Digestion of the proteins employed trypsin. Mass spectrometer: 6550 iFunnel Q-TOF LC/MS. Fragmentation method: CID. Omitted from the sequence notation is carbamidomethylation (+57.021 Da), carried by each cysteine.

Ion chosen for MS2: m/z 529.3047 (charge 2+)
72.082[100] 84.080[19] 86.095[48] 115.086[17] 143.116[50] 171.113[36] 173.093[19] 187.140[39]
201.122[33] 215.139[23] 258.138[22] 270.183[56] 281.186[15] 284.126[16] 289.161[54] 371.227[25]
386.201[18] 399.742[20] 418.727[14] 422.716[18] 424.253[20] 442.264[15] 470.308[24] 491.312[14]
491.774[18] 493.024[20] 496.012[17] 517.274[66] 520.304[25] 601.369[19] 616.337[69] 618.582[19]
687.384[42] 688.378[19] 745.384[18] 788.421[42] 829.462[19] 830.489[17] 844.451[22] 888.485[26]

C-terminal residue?
R, that is, arginine.

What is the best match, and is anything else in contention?
GIVTAVVENR - 99%

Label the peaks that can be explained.
72.082	immonium V
616.337	y5+
517.274	y4+
270.183	b3+
289.161	y2+
143.116	a2+
86.095	immonium L/I
788.421	y7+
687.384	y6+
171.113	b2+
201.122	internal-VT
520.304	prec-H2O++
371.227	b4+
424.253	b5-H2O+
173.093	internal-TA
386.201	y7-NH3++
442.264	b5+